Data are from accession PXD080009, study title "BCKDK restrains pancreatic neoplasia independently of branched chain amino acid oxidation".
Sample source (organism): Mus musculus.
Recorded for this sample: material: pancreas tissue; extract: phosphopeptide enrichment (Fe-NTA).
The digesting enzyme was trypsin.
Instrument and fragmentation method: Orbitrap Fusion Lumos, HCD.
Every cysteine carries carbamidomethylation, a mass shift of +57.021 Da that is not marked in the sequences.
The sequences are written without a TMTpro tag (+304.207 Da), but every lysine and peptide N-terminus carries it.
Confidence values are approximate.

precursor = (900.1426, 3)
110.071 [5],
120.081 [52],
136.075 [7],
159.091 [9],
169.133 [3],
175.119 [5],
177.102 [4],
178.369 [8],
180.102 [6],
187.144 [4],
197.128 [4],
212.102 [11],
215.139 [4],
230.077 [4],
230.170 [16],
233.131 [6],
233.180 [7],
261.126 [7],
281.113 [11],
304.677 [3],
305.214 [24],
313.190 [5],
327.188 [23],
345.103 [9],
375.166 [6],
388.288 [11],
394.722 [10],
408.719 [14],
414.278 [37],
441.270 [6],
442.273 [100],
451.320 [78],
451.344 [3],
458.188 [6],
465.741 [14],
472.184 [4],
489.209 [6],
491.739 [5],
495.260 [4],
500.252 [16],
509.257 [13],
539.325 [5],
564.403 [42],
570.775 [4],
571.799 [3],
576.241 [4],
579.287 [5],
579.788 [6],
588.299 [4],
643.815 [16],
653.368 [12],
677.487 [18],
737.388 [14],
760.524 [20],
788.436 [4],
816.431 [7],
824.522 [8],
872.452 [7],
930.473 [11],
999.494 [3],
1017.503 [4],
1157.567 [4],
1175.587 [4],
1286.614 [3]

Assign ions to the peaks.
110.071 → imm(H)
136.075 → imm(Y)
159.091 → imm(W)
187.144 → int TL-CO
197.128 → int TL-H2O
212.102 → int PN
215.139 → int TL
230.077 → int DN
233.131 → int IM(ox)-CO
261.126 → int IM(ox)
305.214 → whole tag
327.188 → b3++
345.103 → int DND
375.166 → int PNY
408.719 → b4++
414.278 → a1
442.273 → b1
451.320 → y1
458.188 → int LDND
465.741 → b5++
489.209 → int PNYN
500.252 → b6-H2O++
509.257 → b6++
539.325 → b2
564.403 → y2
576.241 → int PNYNS
643.815 → b8-H2O++
653.368 → b3
677.487 → y3
760.524 → y4-CH4SO
788.436 → a4
816.431 → b4
824.522 → y4
930.473 → b5
999.494 → b6-H2O
1017.503 → b6
1286.614 → b8-H2O

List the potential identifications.
1) HPNYNSWTLDNDIM(ox)LIK	99%

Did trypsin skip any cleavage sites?
It has none.

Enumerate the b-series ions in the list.
b1, b2, b3, b4, b5 and b6.

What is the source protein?
Anionic trypsin-2 (Prss2, P07146), residues 96 to 112.